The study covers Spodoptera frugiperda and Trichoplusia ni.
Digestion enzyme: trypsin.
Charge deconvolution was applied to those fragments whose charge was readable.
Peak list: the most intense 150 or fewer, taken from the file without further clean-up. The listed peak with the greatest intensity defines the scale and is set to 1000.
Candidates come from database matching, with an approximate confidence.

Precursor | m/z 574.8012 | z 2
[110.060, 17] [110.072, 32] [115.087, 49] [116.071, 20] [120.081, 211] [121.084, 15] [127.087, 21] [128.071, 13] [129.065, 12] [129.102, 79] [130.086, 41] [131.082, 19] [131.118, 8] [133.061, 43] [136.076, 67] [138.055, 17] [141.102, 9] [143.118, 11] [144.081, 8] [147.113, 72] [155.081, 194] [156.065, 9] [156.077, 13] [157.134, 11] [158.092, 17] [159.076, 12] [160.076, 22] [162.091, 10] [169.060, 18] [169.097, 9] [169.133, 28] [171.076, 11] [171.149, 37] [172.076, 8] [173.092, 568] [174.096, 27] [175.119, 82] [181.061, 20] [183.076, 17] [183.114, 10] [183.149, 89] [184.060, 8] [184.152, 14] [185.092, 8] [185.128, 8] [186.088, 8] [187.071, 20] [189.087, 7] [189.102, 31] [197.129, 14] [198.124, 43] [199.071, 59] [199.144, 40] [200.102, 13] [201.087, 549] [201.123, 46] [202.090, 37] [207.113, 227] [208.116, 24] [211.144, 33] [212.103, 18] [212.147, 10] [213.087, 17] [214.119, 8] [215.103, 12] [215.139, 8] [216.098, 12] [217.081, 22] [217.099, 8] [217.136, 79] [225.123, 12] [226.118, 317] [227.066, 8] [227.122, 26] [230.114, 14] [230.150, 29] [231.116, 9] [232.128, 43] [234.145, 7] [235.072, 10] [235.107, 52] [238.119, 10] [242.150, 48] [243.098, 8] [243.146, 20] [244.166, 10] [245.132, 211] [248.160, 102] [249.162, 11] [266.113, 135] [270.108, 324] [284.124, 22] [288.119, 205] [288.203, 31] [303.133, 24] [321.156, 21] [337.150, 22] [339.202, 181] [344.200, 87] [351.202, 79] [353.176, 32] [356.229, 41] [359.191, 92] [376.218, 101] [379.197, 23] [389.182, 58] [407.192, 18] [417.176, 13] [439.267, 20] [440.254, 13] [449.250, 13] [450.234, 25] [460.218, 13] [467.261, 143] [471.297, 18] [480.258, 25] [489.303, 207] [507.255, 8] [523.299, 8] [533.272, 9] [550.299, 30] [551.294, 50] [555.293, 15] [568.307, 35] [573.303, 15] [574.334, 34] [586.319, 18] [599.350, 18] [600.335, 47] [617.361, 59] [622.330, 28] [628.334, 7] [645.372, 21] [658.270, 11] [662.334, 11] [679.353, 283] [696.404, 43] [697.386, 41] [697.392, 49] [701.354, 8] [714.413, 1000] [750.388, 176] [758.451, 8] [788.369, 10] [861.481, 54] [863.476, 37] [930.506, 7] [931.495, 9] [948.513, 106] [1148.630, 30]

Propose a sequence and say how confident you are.
AESFPQLQTK
Probability: 0.99
Alternative assignments: nothing close

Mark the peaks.
mz,ion
120.081,F immonium
121.084,F immonium 13C
129.102,y1-H2O
130.086,y1-NH3
147.113,y1
173.092,a2
174.096,a2 13C
183.076,b2-H2O
189.087,internal-ES-CO
198.124,internal-PQ-CO
199.071,internal-ES-H2O
201.087,b2
202.090,b2 13C
207.113,internal-SF-CO
208.116,internal-SF-CO 13C
212.103,internal-QT-H2O
217.081,internal-ES
217.099,internal-SF-H2O
226.118,internal-PQ
227.122,internal-PQ 13C
230.114,internal-QT
230.150,y2-H2O
235.107,internal-SF
242.150,internal-QL
248.160,y2
249.162,y2 13C
270.108,b3-H2O
288.119,b3
339.202,internal-PQL
359.191,y3-NH3
376.218,y3
417.176,b4-H2O
460.218,internal-SFPQ
467.261,internal-PQLQ
471.297,y4-H2O
489.303,y4
568.307,internal-PQLQT
599.350,y5-H2O
600.335,y5-NH3
617.361,y5
696.404,y6-H2O
697.386,y6-NH3
714.413,y6
861.481,y7
930.506,y8-H2O
931.495,y8-NH3
948.513,y8